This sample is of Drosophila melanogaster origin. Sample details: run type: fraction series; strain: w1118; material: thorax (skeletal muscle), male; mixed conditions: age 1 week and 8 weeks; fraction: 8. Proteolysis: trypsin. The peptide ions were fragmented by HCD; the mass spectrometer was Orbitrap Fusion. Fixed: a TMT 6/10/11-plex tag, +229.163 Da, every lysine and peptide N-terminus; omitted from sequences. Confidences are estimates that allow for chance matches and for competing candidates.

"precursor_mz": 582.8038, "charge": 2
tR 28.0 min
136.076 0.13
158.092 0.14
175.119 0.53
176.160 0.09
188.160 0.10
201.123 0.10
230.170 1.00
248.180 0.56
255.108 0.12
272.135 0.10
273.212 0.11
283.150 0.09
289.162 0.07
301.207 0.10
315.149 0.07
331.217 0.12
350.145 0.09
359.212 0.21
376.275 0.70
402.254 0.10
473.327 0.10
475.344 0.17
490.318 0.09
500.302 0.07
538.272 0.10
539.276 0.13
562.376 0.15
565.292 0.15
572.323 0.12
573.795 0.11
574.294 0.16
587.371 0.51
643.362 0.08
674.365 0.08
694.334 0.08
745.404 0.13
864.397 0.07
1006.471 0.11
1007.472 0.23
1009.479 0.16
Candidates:
1. AAQSSAMNR (99%)
Mods: only the fixed ones; Molecular formula: C43[13C]4H82N15[15N]O16S; Monoisotopic mass: 1163.5920 Da; Error: +0.9 ppm; Matched intensity: 36%; Cleavages seen: 6 of 8; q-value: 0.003; Protein: Vesicle-fusing ATPase 1 (comt, P46461); Residues: 447-455; Neutral mass: 1163.593 Da; Order not shown by the fragments: A2-Q3
What each peak is: 158.09 y1-NH3, 175.12 y1, 230.17 cleaved tag, 272.14 y2-NH3, 273.21 a1, 289.16 y2, 301.21 b1, 500.30 b3, 573.80 p-H2O^2, 574.29 p-NH3^2, 674.37 b5, 745.40 b6, 864.40 y8